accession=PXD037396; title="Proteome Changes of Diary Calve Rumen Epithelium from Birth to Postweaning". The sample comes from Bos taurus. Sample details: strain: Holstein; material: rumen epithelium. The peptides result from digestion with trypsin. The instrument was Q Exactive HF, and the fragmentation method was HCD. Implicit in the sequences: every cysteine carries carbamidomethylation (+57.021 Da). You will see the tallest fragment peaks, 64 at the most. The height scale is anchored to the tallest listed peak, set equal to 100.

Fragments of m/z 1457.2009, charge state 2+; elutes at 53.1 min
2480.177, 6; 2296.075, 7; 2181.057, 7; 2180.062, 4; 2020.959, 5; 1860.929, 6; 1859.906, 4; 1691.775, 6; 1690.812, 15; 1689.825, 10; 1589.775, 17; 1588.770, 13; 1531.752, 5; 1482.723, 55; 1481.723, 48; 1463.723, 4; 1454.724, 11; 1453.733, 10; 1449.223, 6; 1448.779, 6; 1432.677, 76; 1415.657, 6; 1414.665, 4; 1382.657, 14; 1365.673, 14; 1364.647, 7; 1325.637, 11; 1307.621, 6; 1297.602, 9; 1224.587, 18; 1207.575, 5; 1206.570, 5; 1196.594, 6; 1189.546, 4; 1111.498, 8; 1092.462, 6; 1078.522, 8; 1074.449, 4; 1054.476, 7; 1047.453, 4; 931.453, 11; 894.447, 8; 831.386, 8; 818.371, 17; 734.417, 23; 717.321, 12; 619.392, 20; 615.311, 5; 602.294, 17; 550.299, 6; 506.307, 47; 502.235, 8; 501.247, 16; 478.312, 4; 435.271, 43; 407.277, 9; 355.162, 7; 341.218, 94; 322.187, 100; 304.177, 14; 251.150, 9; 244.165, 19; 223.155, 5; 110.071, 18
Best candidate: AIHIALDCCGLTGVPEQFLTDTCPPK
Reliability: confident, 99%
Also possible: none found
Mods: only the fixed ones | Bond coverage: 21 of 25 | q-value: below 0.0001 | Protein: CD9 antigen (CD9, P30932) | Measured neutral mass: 2912.387 Da | Residues whose order the peaks leave open: A1-H3, P15-E16, P25-K26
Fragment matches:
| m/z | ion |
|---|---|
| 244.165 | y2+ |
| 341.218 | y3+ |
| 501.247 | y4+ |
| 602.294 | y5+ |
| 717.321 | y6+ |
| 818.371 | y7+ |
| 931.453 | y8+ |
| 1078.522 | y9+ |
| 1206.570 | y10+ |
| 1432.677 | y12+ |
| 1531.752 | y13+ |
| 1588.770 | y14+ |
| 1689.825 | y15+ |
| 1859.906 | y17+ |
| 322.187 | b3+ |
| 435.271 | b4+ |
| 506.307 | b5+ |
| 619.392 | b6+ |
| 734.417 | b7+ |
| 894.447 | b8+ |
| 1054.476 | b9+ |
| 1111.498 | b10+ |
| 1224.587 | b11+ |
| 1325.637 | b12+ |
| 1382.657 | b13+ |
| 1481.723 | b14+ |
| 1189.546 | y10-NH3+ |
| 1414.665 | y12-H2O+ |
| 1415.657 | y12-NH3+ |
| 304.177 | b3-H2O+ |
| 1307.621 | b12-H2O+ |
| 1364.647 | b13-H2O+ |
| 1463.723 | b14-H2O+ |
| 2180.062 | b20-NH3+ |
| 407.277 | a4+ |
| 478.312 | a5+ |
| 1196.594 | a11+ |
| 1453.733 | a14+ |
| 223.155 | int. IH-CO |
| 251.150 | int. IH |
| 355.162 | int. PEQ |
| 615.311 | int. PEQFL |
| 110.071 | imm(H) |
| 1207.575 | y10+ iso1 |
| 1454.724 | a14+ iso1 |
| 1482.723 | b14+ iso1 |
| 1589.775 | y14+ iso1 |
| 2181.057 | b20-NH3+ iso1 |